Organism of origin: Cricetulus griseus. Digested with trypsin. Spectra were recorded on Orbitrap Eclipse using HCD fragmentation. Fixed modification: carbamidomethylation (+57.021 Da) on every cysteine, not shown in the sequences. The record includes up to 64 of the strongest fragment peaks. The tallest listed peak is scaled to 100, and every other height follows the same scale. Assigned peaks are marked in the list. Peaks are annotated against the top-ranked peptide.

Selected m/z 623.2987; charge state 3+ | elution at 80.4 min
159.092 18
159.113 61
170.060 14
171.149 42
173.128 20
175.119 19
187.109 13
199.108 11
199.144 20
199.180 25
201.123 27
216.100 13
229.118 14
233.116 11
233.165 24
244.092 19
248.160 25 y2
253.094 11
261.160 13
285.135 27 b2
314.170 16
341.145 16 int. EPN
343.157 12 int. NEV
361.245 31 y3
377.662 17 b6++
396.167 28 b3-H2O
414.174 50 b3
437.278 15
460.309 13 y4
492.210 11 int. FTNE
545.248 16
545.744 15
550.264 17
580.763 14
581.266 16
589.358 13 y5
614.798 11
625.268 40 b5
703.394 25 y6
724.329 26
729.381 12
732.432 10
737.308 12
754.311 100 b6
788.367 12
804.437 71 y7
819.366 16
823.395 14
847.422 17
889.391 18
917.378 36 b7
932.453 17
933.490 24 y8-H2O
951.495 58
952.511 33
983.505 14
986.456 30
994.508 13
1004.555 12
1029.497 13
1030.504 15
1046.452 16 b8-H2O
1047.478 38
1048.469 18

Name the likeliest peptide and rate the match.
HFEPNEYFTNEVLTK
Probability: 0.99
Other contenders: nothing close

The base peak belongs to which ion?
Ion b6 is the peak at m/z 754.311: the first 6 residues (HFEPNE), charge 1+.

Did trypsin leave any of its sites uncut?
None were missed.

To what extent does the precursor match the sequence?
Error -2.4 ppm vs. calculated m/z 623.3002.